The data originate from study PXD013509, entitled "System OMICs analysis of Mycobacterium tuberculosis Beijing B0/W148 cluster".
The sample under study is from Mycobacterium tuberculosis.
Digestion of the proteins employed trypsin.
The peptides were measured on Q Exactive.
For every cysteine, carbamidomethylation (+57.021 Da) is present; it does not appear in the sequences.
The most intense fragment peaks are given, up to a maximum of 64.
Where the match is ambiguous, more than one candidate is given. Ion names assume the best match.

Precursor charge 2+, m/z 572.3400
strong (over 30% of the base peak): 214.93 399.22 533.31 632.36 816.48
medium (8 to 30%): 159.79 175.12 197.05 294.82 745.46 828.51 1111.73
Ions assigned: y1 = 175.12, b4 = 399.22, y5 = 533.31, y6 = 632.36, y7 = 745.46, y8 = 816.48
What it could be:
* VDIAIVGLSTR	secure, 99%
Calculated monoisotopic mass: 1142.6659 Da | Explained intensity: 53%